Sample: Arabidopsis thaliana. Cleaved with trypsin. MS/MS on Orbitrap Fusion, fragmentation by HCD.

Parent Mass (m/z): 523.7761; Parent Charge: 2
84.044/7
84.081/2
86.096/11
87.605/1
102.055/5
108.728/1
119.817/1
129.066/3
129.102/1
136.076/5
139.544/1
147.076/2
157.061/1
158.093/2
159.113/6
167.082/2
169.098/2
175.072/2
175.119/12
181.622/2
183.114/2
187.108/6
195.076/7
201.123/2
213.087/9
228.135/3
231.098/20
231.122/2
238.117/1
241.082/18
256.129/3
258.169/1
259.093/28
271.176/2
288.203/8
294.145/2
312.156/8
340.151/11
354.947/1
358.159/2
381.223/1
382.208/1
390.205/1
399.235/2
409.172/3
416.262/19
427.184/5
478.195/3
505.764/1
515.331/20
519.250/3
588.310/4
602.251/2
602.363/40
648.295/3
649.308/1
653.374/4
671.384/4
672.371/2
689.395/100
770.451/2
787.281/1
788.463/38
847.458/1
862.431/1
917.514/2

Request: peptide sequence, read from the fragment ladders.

The precursor at m/z 523.7761, charge 2+, has a neutral mass of 1045.538 Da.

y ladder (C-terminus first), start = water + proton (19.018):
y1 175.119: +156.101 = R
y2 288.203: +113.084 = L/I
y3 416.262: +128.059 = Q
y4 515.331: +99.069 = V
y5 602.363: +87.032 = S
y6 689.395: +87.032 = S
y7 788.463: +99.068 = V
y8 917.514: +129.051 = E
How far from the last y ion to MH+? 129.03 = E

From a start of one proton (1.007), the b ions read from the N-terminal end:
b2 259.093: +258.086 = a mass that would fit E + E
b3 358.159: +99.066 = V

For the matched peptide, EEVSSVQLR, the calculated mass is 1045.540 Da. These steps cannot tell L from I.

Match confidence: 99%
Fragment annotation:
175.119	y1
288.203	y2
416.262	y3
515.331	y4
258.169	y4 2+
602.363	y5
689.395	y6
788.463	y7
917.514	y8
259.093	b2
358.159	b3
158.093	y1-NH3
271.176	y2-NH3
399.235	y3-NH3
671.384	y6-H2O
672.371	y6-NH3
770.451	y7-H2O
241.082	b2-H2O
340.151	b3-H2O
427.184	b4-H2O
102.055	a1
231.098	a2
147.076	int SS-CO
157.061	int SS-H2O
159.113	int VS-CO
169.098	int VS-H2O
175.072	int SS
187.108	int VS
228.135	int VQ
84.044	imm(E-H2O)
86.096	imm(L/I)